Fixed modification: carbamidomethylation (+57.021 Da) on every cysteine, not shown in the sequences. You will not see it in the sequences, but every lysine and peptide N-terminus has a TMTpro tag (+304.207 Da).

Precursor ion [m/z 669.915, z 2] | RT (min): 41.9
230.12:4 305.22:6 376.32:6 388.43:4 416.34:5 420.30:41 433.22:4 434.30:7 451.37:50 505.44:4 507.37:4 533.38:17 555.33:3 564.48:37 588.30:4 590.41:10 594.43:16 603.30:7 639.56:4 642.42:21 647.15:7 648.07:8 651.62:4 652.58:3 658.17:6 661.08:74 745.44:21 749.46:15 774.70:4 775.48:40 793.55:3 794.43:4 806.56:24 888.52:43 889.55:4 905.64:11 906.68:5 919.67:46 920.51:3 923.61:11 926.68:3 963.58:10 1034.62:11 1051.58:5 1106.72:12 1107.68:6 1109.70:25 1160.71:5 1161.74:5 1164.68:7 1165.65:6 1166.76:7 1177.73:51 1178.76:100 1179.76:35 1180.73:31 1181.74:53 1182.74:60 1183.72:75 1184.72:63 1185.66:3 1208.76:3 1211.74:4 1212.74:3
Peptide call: DLGGQIK
Reliability: 98%
Also possible: none in contention
Modified residues: only the fixed ones
Bonds covered: 5 of 6
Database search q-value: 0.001
From protein: Origin recognition complex subunit 3 (ORC3, Q9UBD5)
Precursor neutral mass: 1337.815 Da
Order not shown by the fragments: G4-Q5
Assignments: precursor-H2O++ (661.08), y1 (451.37), y6 (919.67), b6 (888.52), b1 (420.30), b5 (775.48), y2 (564.48), y5 (806.56), b2 (533.38), y4 (749.46), b3 (590.41), y1-NH3 (434.30), b6 iso1 (889.55), a2 (505.44), y6 iso1 (920.51)

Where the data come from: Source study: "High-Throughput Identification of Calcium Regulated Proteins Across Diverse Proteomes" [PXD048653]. The sample comes from Homo sapiens. Sample details: strain: HEK293T; material: cell lysate, soluble fraction after heating; treatment: thermal gradient 42-62 °C (PISA); fraction: 3. Protease used: trypsin. Instrument: Orbitrap Eclipse; fragmentation: CID. MS2 resolution: low (0.5 m/z tolerance).